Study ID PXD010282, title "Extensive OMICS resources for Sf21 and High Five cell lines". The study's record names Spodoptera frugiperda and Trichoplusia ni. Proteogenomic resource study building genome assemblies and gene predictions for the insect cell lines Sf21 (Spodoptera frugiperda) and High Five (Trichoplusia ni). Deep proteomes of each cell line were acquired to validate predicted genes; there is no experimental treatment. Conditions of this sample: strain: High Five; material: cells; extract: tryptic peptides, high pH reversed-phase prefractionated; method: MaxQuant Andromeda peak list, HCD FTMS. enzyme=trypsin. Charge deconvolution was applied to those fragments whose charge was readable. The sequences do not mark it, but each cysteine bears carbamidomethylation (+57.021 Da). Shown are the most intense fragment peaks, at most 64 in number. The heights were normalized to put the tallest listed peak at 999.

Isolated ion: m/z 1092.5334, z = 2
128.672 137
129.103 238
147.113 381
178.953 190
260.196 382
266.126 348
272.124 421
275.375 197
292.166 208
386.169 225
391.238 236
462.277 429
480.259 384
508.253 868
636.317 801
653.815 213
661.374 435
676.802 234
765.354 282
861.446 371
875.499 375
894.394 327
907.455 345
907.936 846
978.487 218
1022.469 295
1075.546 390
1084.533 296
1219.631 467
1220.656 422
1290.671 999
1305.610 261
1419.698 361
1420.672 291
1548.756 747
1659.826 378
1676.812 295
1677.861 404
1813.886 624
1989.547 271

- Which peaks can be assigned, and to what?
  129.10 = y1-H2O, 147.11 = y1, 260.20 = y2, 266.13 = int HQ, 272.12 = b3, 391.24 = y3, 462.28 = y4, 480.26 = a5, 508.25 = b5, 636.32 = b6, 661.37 = y6, 765.35 = b7, 861.45 = y8, 894.39 = b8, 907.46 = y17^2, 1022.47 = b10, 1219.63 = y12, 1290.67 = y13, 1305.61 = b13-H2O, 1419.70 = y14, 1548.76 = y15, 1676.81 = y16, 1813.89 = y17

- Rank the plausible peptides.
  EAAVHQEEAGSTLAEAQAMLK - almost certain, 99%

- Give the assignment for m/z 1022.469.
  m/z 1022.469 is b10: the first 10 residues (EAAVHQEEAG), charge 1+.

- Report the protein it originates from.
  Spectrin beta chain, non-erythrocytic 1 isoform X1 (LOC113507246, A0A7E5WZP3, Trichoplusia ni), residues 3032 to 3052.

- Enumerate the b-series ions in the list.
  b3, b5, b6, b7, b8 and b10.